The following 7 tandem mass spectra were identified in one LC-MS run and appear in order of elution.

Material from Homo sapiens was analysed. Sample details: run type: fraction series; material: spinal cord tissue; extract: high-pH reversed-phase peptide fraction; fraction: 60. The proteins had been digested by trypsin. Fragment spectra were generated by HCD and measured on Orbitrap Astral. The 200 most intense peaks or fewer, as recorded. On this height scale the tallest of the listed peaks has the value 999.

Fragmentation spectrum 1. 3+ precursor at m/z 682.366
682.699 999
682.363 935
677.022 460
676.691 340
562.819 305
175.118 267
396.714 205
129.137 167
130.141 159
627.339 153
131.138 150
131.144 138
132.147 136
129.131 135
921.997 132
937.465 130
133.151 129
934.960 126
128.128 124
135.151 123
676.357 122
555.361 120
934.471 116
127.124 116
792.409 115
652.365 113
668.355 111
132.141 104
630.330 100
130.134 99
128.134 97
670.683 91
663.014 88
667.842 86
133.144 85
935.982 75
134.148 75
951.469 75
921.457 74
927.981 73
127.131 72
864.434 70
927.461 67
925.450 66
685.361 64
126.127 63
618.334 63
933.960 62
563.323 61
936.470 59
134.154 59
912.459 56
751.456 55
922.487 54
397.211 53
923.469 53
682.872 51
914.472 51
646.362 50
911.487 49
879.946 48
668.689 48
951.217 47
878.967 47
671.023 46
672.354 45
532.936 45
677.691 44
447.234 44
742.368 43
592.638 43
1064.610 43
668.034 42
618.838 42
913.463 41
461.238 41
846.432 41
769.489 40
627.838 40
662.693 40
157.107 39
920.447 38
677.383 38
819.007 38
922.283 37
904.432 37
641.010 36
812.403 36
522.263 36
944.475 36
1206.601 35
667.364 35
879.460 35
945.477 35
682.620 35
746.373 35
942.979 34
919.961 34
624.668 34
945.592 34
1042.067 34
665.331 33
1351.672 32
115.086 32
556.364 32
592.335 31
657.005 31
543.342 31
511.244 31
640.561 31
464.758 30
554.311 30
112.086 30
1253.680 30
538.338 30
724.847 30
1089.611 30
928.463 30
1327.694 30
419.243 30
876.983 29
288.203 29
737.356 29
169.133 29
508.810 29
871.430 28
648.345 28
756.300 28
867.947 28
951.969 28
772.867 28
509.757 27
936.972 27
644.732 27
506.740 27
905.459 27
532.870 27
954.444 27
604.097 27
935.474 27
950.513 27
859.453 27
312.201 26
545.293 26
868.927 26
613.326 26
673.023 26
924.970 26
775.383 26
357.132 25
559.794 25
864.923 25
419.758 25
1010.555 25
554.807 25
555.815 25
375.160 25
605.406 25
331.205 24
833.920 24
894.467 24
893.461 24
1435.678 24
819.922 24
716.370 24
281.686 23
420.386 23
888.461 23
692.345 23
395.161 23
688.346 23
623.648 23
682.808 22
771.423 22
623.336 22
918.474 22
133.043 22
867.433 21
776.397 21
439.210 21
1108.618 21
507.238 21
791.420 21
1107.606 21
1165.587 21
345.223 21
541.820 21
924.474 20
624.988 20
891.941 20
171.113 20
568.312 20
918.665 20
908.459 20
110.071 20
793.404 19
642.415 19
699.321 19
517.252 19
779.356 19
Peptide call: (tmtpro)-TRDDEPVC(cam)GRPLGIR
Est. probability: 99%
Calculated mass: 2044.0808 Da; Share of listed intensity explained: 58%; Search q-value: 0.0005; From protein: Adipocyte plasma membrane-associated protein (APMAP, Q9HDC9); Measured neutral mass: 2044.076 Da
Ions assigned:
imm(R-NH3): 112.086
tag reporter: 126.127
tag reporter: 127.124
tag reporter: 127.131
tag reporter: 128.128
tag reporter: 128.134
tag reporter: 129.131
tag reporter: 129.137
tag reporter: 130.134
tag reporter: 130.141
tag reporter: 131.138
tag reporter: 131.144
tag reporter: 132.141
tag reporter: 132.147
imm(C(cam)): 133.043
tag reporter: 133.144
tag reporter: 133.151
tag reporter: 134.148
tag reporter: 134.154
tag reporter: 135.151
y1-H2O: 157.107
y1: 175.118
b2^2: 281.686
y2: 288.203
y3: 345.223
b4^2: 396.714
b5^2: 461.238
y8^2: 464.758
b6^2: 509.757
y5-NH3: 538.338
y10-NH3^2: 554.311
y10-NH3^2 13C: 554.807
y5: 555.361
y5 13C: 556.364
y10^2: 562.819
y10^2 13C: 563.323
y11-H2O^2: 618.334
y11-H2O^2 13C: 618.838
y11^2: 627.339
y11^2 13C: 627.838
prec-H2O^3: 676.357
prec-NH3^3: 676.691
prec-NH3^3 13C: 677.022
b3: 677.383
prec^3: 682.363
prec^3 13C: 682.699
b10-NH3^2: 737.356
y13^2: 742.368
y7-NH3: 751.456
b4-NH3: 775.383
b4: 792.409
a5: 893.461
a5 13C: 894.467
b5-NH3: 904.432
y8-NH3: 911.487
b5: 921.457
b14-NH3^2: 927.461
b14^2: 935.982
y9-NH3: 1010.555
y10-NH3: 1107.606
y10-NH3 13C: 1108.618
y11: 1253.680
y12-NH3: 1351.672

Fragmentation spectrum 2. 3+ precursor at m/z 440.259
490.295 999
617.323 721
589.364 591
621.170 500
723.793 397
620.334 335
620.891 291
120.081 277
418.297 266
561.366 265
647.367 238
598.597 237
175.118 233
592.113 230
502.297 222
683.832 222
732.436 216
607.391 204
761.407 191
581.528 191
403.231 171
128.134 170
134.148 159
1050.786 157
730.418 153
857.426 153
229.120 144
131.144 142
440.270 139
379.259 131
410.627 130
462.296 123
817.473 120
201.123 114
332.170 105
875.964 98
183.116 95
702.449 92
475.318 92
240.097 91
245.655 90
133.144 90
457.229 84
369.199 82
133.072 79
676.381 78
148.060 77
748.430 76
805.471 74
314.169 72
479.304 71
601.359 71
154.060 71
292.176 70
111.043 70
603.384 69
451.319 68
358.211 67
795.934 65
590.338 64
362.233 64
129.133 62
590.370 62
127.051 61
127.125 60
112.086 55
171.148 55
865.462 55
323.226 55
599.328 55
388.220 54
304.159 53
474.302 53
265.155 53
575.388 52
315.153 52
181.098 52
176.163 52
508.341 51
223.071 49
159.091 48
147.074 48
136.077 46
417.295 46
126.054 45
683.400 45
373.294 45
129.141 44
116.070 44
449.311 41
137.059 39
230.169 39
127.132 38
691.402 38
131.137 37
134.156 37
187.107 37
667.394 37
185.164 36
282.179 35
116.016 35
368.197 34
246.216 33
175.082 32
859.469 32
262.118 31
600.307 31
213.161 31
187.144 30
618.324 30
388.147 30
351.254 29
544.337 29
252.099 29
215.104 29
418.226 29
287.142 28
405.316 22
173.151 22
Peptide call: (tmtpro)-GQVLDVVER
Est. probability: 99%
Calculated mass: 1317.7577 Da; Share of listed intensity explained: 37%; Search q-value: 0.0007; From protein: Laminin subunit beta-2 (LAMB2, P55268); Measured neutral mass: 1317.755 Da
Ions assigned:
imm(R-NH3): 112.086
tag reporter: 127.125
tag reporter: 127.132
tag reporter: 128.134
tag reporter: 129.133
tag reporter: 129.141
tag reporter: 131.137
tag reporter: 131.144
tag reporter: 133.144
tag reporter: 134.148
tag reporter: 134.156
y1: 175.118
y2: 304.159
internal DVV: 314.169
b1: 362.233
y3: 403.231
a2: 462.296
b2: 490.295
y4: 502.297
a3: 561.366
b3: 589.364
b3 13C: 590.370
y5-NH3: 600.307
y5: 617.323
y5 13C: 618.324
b4: 702.449
y6: 730.418
b5: 817.473

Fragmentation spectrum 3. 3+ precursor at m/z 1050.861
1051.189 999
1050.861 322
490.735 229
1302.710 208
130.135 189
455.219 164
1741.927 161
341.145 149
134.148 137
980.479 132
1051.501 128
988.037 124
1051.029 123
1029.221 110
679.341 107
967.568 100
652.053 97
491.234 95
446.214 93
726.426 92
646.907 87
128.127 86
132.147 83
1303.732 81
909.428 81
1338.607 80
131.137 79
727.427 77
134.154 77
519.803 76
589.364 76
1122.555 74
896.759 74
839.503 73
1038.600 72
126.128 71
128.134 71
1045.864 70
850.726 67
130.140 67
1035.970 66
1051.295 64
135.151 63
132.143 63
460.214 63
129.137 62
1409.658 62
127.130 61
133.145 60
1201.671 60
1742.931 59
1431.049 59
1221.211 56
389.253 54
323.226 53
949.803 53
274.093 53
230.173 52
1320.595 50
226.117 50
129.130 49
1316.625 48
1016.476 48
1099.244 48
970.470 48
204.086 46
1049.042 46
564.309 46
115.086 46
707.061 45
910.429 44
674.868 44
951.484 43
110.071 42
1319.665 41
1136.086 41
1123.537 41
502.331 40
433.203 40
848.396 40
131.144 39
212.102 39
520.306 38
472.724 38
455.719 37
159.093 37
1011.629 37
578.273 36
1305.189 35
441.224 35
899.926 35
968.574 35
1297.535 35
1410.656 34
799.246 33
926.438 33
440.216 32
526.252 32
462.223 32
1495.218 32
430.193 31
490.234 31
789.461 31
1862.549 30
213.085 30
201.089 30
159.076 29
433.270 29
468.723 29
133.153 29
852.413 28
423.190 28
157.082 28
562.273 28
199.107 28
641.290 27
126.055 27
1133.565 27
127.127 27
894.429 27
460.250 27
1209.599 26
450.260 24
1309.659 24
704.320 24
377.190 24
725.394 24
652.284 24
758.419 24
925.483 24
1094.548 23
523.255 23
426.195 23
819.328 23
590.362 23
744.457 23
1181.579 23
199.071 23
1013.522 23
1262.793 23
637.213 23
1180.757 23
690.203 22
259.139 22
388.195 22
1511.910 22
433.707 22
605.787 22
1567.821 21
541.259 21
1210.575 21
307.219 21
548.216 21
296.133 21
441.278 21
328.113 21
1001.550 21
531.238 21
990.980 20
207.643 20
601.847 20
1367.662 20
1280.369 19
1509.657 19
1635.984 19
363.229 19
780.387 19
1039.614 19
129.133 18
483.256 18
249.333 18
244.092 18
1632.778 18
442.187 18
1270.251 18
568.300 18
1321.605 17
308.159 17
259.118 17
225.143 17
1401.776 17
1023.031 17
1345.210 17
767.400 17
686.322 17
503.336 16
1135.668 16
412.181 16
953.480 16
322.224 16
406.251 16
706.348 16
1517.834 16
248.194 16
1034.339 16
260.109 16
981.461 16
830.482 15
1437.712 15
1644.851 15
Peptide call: (tmtpro)-QMDTEAAASEAPQDVTYAQLHSLTLR
Est. probability: 99%
Calculated mass: 3149.5624 Da; Share of listed intensity explained: 50%; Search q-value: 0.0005; From protein: Leukocyte immunoglobulin-like receptor subfamily B member 1 (LILRB1, Q8NHL6); Measured neutral mass: 3149.561 Da
Ions assigned:
imm(H): 110.071
tag reporter: 126.128
tag reporter: 127.127
tag reporter: 127.130
tag reporter: 128.127
tag reporter: 128.134
tag reporter: 129.130
tag reporter: 129.133
tag reporter: 129.137
tag reporter: 130.135
tag reporter: 130.140
tag reporter: 131.137
tag reporter: 131.144
tag reporter: 132.143
tag reporter: 132.147
tag reporter: 133.145
tag reporter: 133.153
tag reporter: 134.148
tag reporter: 134.154
tag reporter: 135.151
internal PQD: 341.145
y3: 389.253
internal APQD: 412.181
internal EAPQ: 426.195
b1: 433.270
internal PQDV: 440.216
y4: 502.331
y4 13C: 503.336
y9^2: 519.803
y9^2 13C: 520.306
internal PQDVT: 541.259
b2: 564.309
y5: 589.364
y5 13C: 590.362
b3: 679.341
internal PQDVTY: 704.320
y6: 726.426
y6 13C: 727.427
b4: 780.387
y7: 839.503
b5: 909.428
b5 13C: 910.429
y8: 967.568
y8 13C: 968.574
b6: 980.479
y9: 1038.600
prec^3: 1050.861
prec^3 13C: 1051.189
a8: 1094.548
b8: 1122.555
y10: 1201.671
y11: 1302.710
b22-NH3^2: 1316.625
b10-H2O: 1320.595
b10-H2O 13C: 1321.605
b10: 1338.607
y12: 1401.776
b11: 1409.658
b11 13C: 1410.656
y14: 1644.851
y15: 1741.927
y15 13C: 1742.931

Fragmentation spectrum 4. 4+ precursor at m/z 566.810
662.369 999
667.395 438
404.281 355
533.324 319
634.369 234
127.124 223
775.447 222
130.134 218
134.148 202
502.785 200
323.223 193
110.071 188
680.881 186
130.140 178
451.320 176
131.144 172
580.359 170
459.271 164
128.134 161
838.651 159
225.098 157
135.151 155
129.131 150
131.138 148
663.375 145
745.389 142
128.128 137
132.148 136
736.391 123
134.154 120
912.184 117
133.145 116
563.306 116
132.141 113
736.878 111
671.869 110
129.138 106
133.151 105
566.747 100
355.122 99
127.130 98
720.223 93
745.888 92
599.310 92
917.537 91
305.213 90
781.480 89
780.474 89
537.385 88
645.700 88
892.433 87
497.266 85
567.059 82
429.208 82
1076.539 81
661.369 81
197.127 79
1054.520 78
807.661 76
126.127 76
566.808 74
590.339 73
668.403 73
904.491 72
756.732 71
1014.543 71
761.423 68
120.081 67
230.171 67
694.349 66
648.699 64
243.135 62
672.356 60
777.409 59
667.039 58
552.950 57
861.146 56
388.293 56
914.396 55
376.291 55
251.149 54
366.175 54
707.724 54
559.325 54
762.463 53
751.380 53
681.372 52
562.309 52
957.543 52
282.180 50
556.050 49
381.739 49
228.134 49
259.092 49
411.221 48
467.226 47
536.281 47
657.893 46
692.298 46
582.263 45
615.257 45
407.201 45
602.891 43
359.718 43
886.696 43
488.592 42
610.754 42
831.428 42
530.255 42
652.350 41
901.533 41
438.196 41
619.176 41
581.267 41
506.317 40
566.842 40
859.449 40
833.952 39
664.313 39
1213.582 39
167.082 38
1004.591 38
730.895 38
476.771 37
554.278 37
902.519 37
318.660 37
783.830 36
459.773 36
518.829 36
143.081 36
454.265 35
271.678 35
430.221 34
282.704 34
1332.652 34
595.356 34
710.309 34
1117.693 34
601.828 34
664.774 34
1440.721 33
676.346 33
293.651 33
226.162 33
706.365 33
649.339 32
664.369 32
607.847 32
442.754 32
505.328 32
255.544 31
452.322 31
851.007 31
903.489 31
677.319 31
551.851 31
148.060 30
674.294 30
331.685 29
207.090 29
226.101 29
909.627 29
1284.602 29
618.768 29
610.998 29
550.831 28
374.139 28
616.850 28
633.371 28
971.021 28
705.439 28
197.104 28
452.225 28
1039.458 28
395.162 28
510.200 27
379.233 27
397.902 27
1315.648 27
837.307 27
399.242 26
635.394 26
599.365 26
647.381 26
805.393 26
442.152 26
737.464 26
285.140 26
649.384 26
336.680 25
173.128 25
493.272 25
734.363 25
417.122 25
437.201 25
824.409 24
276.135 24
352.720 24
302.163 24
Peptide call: (tmtpro)-VEELEENISHLSEK(tmtpro)
Est. probability: 99%
Calculated mass: 2263.2193 Da; Share of listed intensity explained: 59%; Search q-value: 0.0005; From protein: Formin-like protein 2 (FMNL2, Q96PY5); Measured neutral mass: 2263.211 Da
Ions assigned:
imm(H): 110.071
tag reporter: 126.127
tag reporter: 127.124
tag reporter: 127.130
tag reporter: 128.128
tag reporter: 128.134
tag reporter: 129.131
tag reporter: 129.138
tag reporter: 130.134
tag reporter: 130.140
tag reporter: 131.138
tag reporter: 131.144
tag reporter: 132.141
tag reporter: 132.148
tag reporter: 133.145
tag reporter: 133.151
tag reporter: 134.148
tag reporter: 134.154
tag reporter: 135.151
internal SH-CO: 197.104
internal SH: 225.098
internal SH 13C: 226.101
y1^2: 226.162
internal NI: 228.134
internal EL: 243.135
internal HL: 251.149
internal EE: 259.092
intact tag: 305.213
a1: 376.291
y4-H2O^2: 381.739
b1: 404.281
y1: 451.320
internal NISH: 452.225
y1 13C: 452.322
y5^2: 459.271
y5^2 13C: 459.773
internal HLSE: 467.226
y10^3: 497.266
y6^2: 502.785
a2: 505.328
b2: 533.324
y7^2: 559.325
prec-H2O^4: 562.309
prec^4: 566.808
prec^4 13C: 567.059
y2: 580.359
y8-NH3^2: 607.847
a3: 634.369
y3-H2O: 649.384
b3: 662.369
b3 13C: 663.375
y3: 667.395
y3 13C: 668.403
y9-H2O^2: 671.869
y9-NH3^2: 672.356
y9^2: 680.881
b10-NH3^2: 734.363
y10-H2O^2: 736.391
y10-NH3^2: 736.878
y10^2: 745.389
y10^2 13C: 745.888
y4-H2O: 762.463
b4: 775.447
y4: 780.474
y4 13C: 781.480
b5: 904.491
y5: 917.537

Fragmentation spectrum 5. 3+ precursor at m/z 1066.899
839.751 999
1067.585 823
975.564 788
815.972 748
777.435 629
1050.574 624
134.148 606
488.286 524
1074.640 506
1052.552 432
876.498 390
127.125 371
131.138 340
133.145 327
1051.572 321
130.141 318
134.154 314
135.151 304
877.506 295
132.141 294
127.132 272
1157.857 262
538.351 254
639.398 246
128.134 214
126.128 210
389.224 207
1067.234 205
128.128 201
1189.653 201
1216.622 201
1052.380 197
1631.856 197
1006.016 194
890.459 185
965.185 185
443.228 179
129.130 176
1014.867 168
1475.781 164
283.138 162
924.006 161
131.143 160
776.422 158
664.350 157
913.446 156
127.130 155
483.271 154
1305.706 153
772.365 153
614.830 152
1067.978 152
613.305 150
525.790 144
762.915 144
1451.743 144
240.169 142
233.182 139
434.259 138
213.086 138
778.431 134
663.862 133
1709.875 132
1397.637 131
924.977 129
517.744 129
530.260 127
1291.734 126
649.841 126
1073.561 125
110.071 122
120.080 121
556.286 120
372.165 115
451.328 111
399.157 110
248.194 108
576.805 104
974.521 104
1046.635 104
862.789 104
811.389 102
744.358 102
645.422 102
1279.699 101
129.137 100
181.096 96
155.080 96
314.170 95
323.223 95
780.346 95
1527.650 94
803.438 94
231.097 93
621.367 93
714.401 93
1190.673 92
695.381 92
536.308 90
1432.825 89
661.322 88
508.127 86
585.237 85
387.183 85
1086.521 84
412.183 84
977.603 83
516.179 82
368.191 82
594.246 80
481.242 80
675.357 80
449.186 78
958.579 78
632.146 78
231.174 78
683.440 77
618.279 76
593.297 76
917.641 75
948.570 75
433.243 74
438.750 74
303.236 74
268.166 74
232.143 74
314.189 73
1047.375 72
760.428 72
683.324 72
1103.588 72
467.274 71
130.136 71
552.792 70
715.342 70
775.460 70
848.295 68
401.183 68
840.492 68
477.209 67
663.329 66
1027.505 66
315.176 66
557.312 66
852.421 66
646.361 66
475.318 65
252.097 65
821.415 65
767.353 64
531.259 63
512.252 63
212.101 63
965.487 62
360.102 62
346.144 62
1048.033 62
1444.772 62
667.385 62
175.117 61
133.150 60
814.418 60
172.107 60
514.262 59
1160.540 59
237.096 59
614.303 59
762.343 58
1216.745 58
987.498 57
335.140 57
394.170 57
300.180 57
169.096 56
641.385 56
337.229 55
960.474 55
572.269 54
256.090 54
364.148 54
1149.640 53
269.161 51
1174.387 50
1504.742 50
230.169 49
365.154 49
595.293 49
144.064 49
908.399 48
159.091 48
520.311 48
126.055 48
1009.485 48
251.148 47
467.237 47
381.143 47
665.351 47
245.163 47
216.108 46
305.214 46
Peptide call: (tmtpro)-ETELVVVDTPGIFDTEVPNAETSK(tmtpro)
Est. probability: 90%
Calculated mass: 3197.6841 Da; Share of listed intensity explained: 38%; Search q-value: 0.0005; From protein: GTPase IMAP family member 4 (GIMAP4, Q9NUV9); Measured neutral mass: 3197.675 Da
Ions assigned:
imm(F): 120.080
tag reporter: 126.128
tag reporter: 127.125
tag reporter: 127.130
tag reporter: 127.132
tag reporter: 128.128
tag reporter: 128.134
tag reporter: 129.130
tag reporter: 129.137
tag reporter: 130.136
tag reporter: 130.141
tag reporter: 131.138
tag reporter: 131.143
tag reporter: 132.141
tag reporter: 133.145
tag reporter: 133.150
tag reporter: 134.148
tag reporter: 134.154
tag reporter: 135.151
internal PGI: 268.166
internal PNA: 283.138
intact tag: 305.214
internal VVD: 314.170
internal FDT: 364.148
internal PNAE: 412.183
b1: 434.259
y1: 451.328
y7^2: 525.790
internal PGIFD: 530.260
internal PGIFD 13C: 531.259
y2: 538.351
y3: 639.398
b3: 664.350
b3 13C: 665.351
b4: 777.435
b4 13C: 778.431
y12^2: 821.415
b5: 876.498
b5 13C: 877.506
b6: 975.564
a7: 1046.635
y7: 1050.574
y7 13C: 1051.572
b7: 1074.640
y8: 1149.640
b8: 1189.653
b11: 1444.772

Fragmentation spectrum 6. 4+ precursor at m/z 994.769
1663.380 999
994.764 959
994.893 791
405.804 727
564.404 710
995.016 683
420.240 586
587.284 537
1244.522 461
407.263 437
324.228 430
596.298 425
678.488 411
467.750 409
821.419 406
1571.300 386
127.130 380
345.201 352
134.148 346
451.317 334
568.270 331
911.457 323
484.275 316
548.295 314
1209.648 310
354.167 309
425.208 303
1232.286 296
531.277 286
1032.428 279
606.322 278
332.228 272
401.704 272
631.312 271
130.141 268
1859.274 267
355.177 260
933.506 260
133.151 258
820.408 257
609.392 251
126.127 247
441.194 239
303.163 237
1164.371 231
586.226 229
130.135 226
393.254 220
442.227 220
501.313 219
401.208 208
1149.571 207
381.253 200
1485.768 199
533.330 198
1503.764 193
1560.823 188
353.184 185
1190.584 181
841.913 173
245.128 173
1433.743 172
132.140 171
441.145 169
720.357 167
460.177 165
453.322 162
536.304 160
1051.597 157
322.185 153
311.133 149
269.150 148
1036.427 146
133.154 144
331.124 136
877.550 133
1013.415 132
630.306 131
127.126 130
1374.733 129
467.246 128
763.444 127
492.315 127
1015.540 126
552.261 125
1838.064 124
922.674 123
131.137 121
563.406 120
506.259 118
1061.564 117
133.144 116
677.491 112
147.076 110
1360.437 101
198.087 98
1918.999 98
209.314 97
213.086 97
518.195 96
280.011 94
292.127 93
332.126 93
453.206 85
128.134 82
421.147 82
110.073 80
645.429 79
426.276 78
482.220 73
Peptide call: (tmtpro)-DQGSQLQEALEPDPLLTALESQDC(cam)VEQLLK(tmtpro)
Est. probability: 90%
Calculated mass: 3975.0644 Da; Share of listed intensity explained: 23%; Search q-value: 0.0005; From protein: Serine/threonine-protein phosphatase 6 regulatory subunit 2 (PPP6R2, O75170); Measured neutral mass: 3975.047 Da
Ions assigned:
tag reporter: 126.127
tag reporter: 127.126
tag reporter: 127.130
tag reporter: 128.134
tag reporter: 130.135
tag reporter: 130.141
tag reporter: 131.137
tag reporter: 132.140
tag reporter: 133.144
tag reporter: 133.151
tag reporter: 133.154
tag reporter: 134.148
b1: 420.240
y1: 451.317
b2-NH3: 531.277
b2: 548.295
y2: 564.404
y3: 677.491
b5: 820.408
b6: 933.506
b7: 1061.564
b8: 1190.584
b10: 1374.733
b11-H2O: 1485.768
b11: 1503.764

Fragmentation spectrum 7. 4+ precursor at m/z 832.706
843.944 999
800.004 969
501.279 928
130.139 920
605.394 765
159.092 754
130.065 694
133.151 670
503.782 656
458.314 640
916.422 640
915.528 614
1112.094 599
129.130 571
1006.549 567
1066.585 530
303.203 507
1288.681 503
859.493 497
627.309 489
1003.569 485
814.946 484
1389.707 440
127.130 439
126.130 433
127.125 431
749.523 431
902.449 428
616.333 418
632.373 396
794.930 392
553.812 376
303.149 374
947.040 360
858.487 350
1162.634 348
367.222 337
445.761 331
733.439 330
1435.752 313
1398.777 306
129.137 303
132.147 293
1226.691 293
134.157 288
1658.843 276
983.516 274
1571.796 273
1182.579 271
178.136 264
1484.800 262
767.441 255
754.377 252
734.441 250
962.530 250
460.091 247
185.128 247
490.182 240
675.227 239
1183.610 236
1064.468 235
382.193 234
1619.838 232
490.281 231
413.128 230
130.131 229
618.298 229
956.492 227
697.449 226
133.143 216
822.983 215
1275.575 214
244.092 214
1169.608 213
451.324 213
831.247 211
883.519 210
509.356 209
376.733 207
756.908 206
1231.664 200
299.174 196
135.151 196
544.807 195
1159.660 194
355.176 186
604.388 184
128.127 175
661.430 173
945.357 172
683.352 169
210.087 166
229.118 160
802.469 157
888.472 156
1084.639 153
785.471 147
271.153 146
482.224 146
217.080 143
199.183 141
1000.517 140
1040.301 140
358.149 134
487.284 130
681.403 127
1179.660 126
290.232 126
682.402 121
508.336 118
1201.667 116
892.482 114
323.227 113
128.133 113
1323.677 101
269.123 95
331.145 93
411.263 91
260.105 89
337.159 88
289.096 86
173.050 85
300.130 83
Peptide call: (tmtpro)-SIDIWSVGC(cam)ILAEM(ox)LSNRPIFPGK(tmtpro)
Est. probability: 90%
Calculated mass: 3326.8016 Da; Share of listed intensity explained: 32%; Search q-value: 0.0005; Measured neutral mass: 3326.795 Da
Ions assigned:
tag reporter: 126.130
tag reporter: 127.125
tag reporter: 127.130
tag reporter: 128.127
tag reporter: 128.133
tag reporter: 129.130
tag reporter: 129.137
tag reporter: 130.131
tag reporter: 130.139
tag reporter: 132.147
tag reporter: 133.143
tag reporter: 133.151
tag reporter: 134.157
tag reporter: 135.151
imm(W): 159.092
y3^2: 303.203
y4^2: 376.733
y1: 451.324
y2: 508.336
y3: 605.394
b4: 733.439
b4 13C: 734.441
y14^2: 947.040
y15^2: 1003.569
b6: 1006.549
y17^2: 1112.094
b8: 1162.634
b18^2: 1183.610
b20^2: 1288.681
b10: 1435.752